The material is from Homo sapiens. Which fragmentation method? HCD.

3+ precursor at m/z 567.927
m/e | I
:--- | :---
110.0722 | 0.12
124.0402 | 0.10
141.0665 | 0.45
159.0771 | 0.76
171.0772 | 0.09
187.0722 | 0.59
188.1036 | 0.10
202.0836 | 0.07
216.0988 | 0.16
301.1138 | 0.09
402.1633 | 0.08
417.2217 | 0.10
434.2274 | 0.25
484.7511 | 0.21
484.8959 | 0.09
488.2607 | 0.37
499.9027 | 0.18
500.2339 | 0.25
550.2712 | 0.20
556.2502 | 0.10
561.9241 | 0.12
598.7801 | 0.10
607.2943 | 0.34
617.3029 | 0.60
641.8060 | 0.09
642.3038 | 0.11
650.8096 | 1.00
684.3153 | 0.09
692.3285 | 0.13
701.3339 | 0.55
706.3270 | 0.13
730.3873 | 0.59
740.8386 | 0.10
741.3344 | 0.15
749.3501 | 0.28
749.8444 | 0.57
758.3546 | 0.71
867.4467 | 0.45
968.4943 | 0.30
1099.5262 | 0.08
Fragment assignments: 650.8096 = y11^2, 159.0771 = a2, 758.3546 = y13^2, 617.3029 = y5, 187.0722 = b2, 730.3873 = y6, 749.8444 = y13-NH3^2, 701.3339 = y12^2, 867.4467 = y7, 488.2607 = y4, 607.2943 = y10^2, 968.4943 = y8, 749.3501 = y13-H2O^2, 434.2274 = y7^2, 484.7511 = y8^2, 550.2712 = y9^2, 216.0988 = int. NT, 692.3285 = y12-H2O^2, 561.9241 = prec-H2O^3, 110.0722 = imm H, 642.3038 = y11-H2O^2 M+1, 417.2217 = y3, 188.1036 = int. NT-CO, 598.7801 = y10-NH3^2, 301.1138 = b3, 641.8060 = y11-H2O^2, 1099.5262 = y9, 402.1633 = b4, 202.0836 = int. SN
ID: GENTSNMTHLEAQNR - 99%
Modified residues: none; Chemical formula: C66H108N24O27S; Share of listed intensity explained: 84%; Protein: PDZ and LIM domain protein 1 (PDLIM1, O00151); Location: 55-69; Neutral mass: 1700.759 Da; Stretches of unproven order: G1-E2, Q13-R15